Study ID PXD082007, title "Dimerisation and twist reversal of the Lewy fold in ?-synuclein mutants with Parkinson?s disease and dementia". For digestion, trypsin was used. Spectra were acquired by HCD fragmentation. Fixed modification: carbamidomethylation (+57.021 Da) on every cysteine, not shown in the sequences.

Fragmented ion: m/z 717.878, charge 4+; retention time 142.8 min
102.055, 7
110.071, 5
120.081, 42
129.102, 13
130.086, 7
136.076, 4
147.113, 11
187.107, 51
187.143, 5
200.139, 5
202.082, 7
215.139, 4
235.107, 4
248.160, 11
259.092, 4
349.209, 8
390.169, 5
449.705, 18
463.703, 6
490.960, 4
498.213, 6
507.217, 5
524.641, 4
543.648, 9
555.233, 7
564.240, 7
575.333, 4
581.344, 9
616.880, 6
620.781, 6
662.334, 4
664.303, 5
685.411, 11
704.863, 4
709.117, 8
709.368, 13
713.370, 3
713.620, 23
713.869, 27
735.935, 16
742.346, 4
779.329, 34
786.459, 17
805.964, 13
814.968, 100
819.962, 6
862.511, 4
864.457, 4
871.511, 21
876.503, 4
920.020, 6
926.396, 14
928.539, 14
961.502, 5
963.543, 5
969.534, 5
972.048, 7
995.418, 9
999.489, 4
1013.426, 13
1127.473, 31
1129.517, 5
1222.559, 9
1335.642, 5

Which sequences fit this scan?
AGSRYEDFSNLGTTHLLRLTSSLTTK
Estimated confidence: 99%

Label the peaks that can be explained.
[(102.06, "Imm-E"), (110.07, "Imm-H"), (120.08, "Imm-F"), (129.10, "y1-H2O+"), (130.09, "y1-NH3+"), (136.08, "Imm-Y"), (147.11, "y1+"), (187.14, "internal LT-CO"), (202.08, "internal SN"), (215.14, "internal LT"), (235.11, "internal FS"), (248.16, "y2+"), (349.21, "y3+"), (390.17, "b7++"), (463.70, "b8++"), (490.96, "y13+++"), (498.21, "b9-H2O++"), (507.22, "b9++"), (524.64, "y14+++"), (543.65, "y15+++"), (555.23, "b10-H2O++"), (564.24, "b10++"), (581.34, "y16+++"), (616.88, "y11++"), (620.78, "b11++"), (664.30, "b6+"), (685.41, "y12++"), (713.37, "p-H2O++++"), (713.62, "p-NH3++++"), (713.87, "p-NH3++++ isotope"), (735.94, "y13++"), (779.33, "b7+"), (786.46, "y14++"), (805.96, "y15-H2O++"), (814.97, "y15++"), (862.51, "y16-H2O++"), (871.51, "y16++"), (920.02, "y17-NH3++"), (926.40, "b8+"), (928.54, "y17++"), (963.54, "y18-NH3++"), (972.05, "y18++"), (995.42, "b9-H2O+"), (1013.43, "b9+"), (1127.47, "b10+")]

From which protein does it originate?
Cytochrome b-c1 complex subunit 2, mitochondrial (UQCRC2, P22695), residues 67 to 92.

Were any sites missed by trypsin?
2, located after R4 and R18.